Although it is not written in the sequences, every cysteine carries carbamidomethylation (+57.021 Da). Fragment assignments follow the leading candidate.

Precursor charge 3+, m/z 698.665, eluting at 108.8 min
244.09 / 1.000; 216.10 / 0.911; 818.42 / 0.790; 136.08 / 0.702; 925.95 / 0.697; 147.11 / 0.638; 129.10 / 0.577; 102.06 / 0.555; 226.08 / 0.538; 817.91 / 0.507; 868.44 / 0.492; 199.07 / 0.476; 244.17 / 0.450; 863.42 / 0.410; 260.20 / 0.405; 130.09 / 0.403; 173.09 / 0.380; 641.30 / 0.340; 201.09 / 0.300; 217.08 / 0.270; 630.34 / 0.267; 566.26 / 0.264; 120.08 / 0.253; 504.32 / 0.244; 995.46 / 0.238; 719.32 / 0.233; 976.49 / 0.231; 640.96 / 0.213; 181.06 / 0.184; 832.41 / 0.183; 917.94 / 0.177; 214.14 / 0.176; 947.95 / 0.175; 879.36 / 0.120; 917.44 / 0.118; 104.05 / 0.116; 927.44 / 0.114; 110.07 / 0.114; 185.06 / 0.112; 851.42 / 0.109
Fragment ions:
imm E: 102.06
imm M: 104.05
y1-18: 129.10
y1-17: 130.09
imm Y: 136.08
y1: 147.11
int. DT-18: 199.07
a2: 216.10
int. DT: 217.08
b2-18: 226.08
b2: 244.09
y2: 260.20
y4: 504.32
y13^2+: 817.91
y7: 863.42
y14^2+: 868.44
y15-17^2+: 917.44
y15-17^2+ M+1: 917.94
y15^2+: 925.95
y8: 976.49
Rank 1: NEDTPNRQYLDEDMLLK
Confidence in the match: 99%
Also possible: none found
Chemical formula: C88H140N24O33S
Theoretical neutral mass: 2092.9735 Da
Intensity explained: 65%
Cleavages seen: 8 of 16
Protein: Secretogranin-2 (Scg2, Q03517)
Residues: 576-592
Species: Mus musculus

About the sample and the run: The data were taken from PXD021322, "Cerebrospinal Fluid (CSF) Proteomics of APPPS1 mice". The sample is from Mus musculus. Conditions of this sample: material: cerebrospinal fluid; time: adult. The digestion used trypsin. The measurements used Q Exactive as the mass spectrometer and HCD for fragmentation.